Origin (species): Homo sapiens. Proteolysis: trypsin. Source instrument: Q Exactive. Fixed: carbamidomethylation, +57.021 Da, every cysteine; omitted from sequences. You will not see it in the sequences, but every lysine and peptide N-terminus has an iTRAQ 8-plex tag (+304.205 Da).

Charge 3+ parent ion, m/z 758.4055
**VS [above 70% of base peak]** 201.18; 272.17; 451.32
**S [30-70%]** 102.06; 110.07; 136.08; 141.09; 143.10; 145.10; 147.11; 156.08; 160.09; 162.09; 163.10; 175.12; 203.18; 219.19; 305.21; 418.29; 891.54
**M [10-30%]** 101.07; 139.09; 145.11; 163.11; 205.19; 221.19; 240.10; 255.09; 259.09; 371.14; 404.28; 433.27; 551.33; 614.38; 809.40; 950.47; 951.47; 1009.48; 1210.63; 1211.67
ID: M[+15.9949]EEVEAM[+15.9949]LLPETLK
Estimated confidence: fairly high
Not ruled out: none
Mods: oxidation on M1 and oxidation on M7 | Error: -9.2 ppm | Matched intensity: 18% | Bonds covered: 4 of 13 | Protein match: Alpha-1-antichymotrypsin (SERPINA3, P01011) | Protein's organism: Homo sapiens | Observed mass: 2272.195 Da
Explained peaks: 102.06 = imm E, 305.21 = cleaved tag, 451.32 = y1+, 809.40 = b4+, 891.54 = y5+, 1009.48 = b6+